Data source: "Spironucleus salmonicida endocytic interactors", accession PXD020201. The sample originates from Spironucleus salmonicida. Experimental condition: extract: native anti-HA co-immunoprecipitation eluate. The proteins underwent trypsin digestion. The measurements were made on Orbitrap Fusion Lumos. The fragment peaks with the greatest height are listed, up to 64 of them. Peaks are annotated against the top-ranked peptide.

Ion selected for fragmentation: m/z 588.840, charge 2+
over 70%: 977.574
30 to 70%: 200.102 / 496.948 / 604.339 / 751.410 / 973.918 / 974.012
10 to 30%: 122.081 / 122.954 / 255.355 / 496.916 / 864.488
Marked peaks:
| m/z | ion |
|---|---|
| 604.339 | y6 |
| 751.410 | y7 |
| 864.488 | y8 |
| 977.574 | y9 |
| 200.102 | b2 |
Peptide call: AQLLFGSALTR, probability 0.90
PTMs: none; Molecular formula: C53H89N15O15; Theoretical neutral mass: 1175.6663 Da; Share of listed intensity explained: 57%